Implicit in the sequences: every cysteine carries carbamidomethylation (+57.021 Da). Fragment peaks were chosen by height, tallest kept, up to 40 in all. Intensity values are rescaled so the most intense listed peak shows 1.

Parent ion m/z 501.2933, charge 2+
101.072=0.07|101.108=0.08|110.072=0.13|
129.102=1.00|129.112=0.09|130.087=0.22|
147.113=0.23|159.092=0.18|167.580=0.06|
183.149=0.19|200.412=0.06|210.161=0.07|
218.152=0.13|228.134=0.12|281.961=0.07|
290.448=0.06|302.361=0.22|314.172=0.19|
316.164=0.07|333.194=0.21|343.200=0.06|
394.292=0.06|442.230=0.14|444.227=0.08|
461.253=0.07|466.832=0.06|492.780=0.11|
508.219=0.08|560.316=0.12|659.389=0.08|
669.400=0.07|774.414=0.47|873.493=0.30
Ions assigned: Q immonium at 101.072 | a1 at 101.108 | y1-18 at 129.102 | y1-17 at 130.087 | y1 at 147.113 | W immonium at 159.092 | b2-18 at 210.161 | VQ internal at 228.134 | VDV internal at 314.172 | y2-17 at 316.164 | y2 at 333.194 | b3 at 343.200 | DVVQ internal at 442.230 | y3-17 at 444.227 | y3 at 461.253 | precursor-17(2+) at 492.780 | y4 at 560.316 | y5 at 659.389 | b6 at 669.400 | y6 at 774.414 | y7 at 873.493
Candidate sequences:
1. KVDVVQWK (very strong, 99%)
Formula: C47H76N12O12
Calculated monoisotopic mass: 1000.5706 Da
Bond coverage: 7 of 7
Taxon: Saccharomyces cerevisiae

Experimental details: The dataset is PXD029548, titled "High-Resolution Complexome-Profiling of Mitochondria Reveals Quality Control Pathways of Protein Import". The sample is from Saccharomyces cerevisiae. Conditions of this sample: material: isolated mitochondria; extract: digitonin-solubilised protein complexes, blue native gel slice; fraction: gel slice 113. For digestion, trypsin was used. Measurements were performed with Orbitrap Exploris 480 as the instrument.